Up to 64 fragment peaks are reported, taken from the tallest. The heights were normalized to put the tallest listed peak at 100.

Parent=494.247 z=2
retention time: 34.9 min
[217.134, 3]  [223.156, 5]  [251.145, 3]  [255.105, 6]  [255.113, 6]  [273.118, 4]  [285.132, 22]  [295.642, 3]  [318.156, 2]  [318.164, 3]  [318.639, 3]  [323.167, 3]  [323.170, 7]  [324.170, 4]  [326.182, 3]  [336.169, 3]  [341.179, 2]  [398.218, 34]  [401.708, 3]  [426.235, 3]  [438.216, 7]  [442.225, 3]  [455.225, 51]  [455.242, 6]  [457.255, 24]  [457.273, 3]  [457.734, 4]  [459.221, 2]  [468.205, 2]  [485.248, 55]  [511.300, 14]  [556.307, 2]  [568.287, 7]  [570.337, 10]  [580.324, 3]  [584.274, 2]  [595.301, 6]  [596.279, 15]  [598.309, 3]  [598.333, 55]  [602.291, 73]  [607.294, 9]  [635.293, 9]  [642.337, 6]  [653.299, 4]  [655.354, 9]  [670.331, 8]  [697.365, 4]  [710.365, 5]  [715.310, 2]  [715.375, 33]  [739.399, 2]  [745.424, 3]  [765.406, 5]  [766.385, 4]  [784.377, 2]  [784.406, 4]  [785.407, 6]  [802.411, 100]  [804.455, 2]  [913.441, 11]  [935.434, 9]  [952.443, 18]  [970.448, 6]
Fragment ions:
- b3-18, 255.105
- b3, 273.118
- internal FH, 285.132
- y3, 318.164
- internal LFH, 398.218
- y7^2, 401.708
- y4, 455.225
- internal FHIG, 455.242
- p-18^2, 485.248
- internal LFHI, 511.300
- y5-18, 584.274
- y5, 602.291
- a6, 642.337
- b6-17, 653.299
- b6, 670.331
- y6-18, 697.365
- y6, 715.375
- b7-18, 765.406
- b7-17, 766.385
- y7-18, 784.406
- y7, 802.411
- y8-17, 913.441
Call: GQSLFHIGE
Match confidence: 99%
Modified residues: none; Intensity explained: 62%; Bonds covered: 5 of 8; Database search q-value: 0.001; Protein match: TonB-dependent receptor (CCNA_00210, A0A0H3C4Q2); Observed mass: 986.479 Da; Order not shown by the fragments: G1-Q2, I7-E9

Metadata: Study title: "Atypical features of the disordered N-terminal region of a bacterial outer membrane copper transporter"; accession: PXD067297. Species: Caulobacter vibrioides NA1000. Sample conditions: strain: NA1000; medium: PYE. Peptides were produced with trypsin as the protease. Mass spectrometer used: timsTOF Pro.